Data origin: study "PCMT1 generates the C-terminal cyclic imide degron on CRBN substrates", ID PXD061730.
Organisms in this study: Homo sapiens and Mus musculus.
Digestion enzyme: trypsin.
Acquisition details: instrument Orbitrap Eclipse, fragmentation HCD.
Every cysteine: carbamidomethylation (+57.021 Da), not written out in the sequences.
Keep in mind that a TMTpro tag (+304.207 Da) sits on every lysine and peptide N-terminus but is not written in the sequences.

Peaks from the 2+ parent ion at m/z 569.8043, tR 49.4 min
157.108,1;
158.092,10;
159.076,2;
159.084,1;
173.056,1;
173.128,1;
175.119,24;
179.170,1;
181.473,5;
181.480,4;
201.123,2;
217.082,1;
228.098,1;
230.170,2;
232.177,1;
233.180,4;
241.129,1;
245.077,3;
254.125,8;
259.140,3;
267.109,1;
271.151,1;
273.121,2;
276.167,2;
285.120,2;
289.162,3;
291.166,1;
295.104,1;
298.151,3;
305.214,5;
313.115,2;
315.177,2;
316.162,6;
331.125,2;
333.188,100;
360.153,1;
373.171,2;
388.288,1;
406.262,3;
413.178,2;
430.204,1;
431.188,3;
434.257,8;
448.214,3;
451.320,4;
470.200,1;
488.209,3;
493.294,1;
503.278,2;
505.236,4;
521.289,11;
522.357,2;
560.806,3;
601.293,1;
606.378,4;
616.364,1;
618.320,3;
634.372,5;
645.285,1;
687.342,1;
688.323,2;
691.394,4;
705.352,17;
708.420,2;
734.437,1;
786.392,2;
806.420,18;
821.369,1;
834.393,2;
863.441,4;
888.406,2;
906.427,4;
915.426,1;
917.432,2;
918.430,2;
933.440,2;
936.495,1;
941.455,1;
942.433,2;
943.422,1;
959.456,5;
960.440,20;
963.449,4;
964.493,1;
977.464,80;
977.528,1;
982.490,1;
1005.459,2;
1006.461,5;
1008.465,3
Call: ESLGDGTR
Estimated probability: 99%
Elemental formula: C40[13C]7H80N12[15N]2O18
Precursor error: -0.9 ppm
Matched intensity: 56%
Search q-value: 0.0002
Order not shown by the fragments: none
Peak assignments: y1-H2O at 157.108, y1-NH3 at 158.092, int GT at 159.076, int GD at 173.056, int SL-CO at 173.128, y1 at 175.119, int SL at 201.123, y2-NH3 at 259.140, y2 at 276.167, tag ion at 305.214, y3-H2O at 315.177, y3-NH3 at 316.162, int GDGT at 331.125, y3 at 333.188, int SLGD at 373.171, a1 at 406.262, y4-H2O at 430.204, y4-NH3 at 431.188, b1 at 434.257, y4 at 448.214, y5-NH3 at 488.209, a2 at 493.294, b2-H2O at 503.278, y5 at 505.236, b2 at 521.289, y6-NH3 at 601.293, a3 at 606.378, b3-H2O at 616.364, y6 at 618.320, b3 at 634.372, y7-H2O at 687.342, y7-NH3 at 688.323, b4 at 691.394, y7 at 705.352, b5 at 806.420, b6 at 863.441, a7 at 936.495, b7 at 964.493